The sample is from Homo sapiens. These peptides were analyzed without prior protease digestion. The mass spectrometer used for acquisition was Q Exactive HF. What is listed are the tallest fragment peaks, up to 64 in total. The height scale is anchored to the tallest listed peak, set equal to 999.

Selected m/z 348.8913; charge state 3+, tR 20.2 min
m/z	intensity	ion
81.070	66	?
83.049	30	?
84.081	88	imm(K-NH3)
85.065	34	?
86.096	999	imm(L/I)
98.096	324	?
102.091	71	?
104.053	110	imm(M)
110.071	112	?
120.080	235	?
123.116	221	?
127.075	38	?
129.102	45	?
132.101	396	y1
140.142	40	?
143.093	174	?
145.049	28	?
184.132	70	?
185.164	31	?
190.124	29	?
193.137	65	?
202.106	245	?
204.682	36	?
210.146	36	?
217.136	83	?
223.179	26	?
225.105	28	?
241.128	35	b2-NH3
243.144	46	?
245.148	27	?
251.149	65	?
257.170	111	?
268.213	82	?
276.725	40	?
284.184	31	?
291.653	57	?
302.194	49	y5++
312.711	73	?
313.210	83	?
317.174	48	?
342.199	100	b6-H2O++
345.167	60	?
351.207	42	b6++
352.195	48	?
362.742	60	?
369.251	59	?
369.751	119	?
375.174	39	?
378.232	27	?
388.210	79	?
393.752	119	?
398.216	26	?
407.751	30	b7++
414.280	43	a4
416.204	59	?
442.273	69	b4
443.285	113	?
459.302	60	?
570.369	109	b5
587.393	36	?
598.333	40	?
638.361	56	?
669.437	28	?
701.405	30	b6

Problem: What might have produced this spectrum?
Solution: TRAIKMLVL - confident

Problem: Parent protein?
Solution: Eukaryotic initiation factor 4A-III (EIF4A3, P38919), residues 178 to 186.

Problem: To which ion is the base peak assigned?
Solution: The identity of the m/z 86.096 peak is imm(L/I): the immonium ion of leucine or isoleucine.

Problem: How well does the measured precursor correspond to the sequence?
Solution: The expected m/z is 348.8915, making the error -0.4 ppm.

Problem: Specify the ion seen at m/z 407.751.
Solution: Assignment for m/z 407.751: b7++, i.e. the first 7 residues (TRAIKML), charge 2+.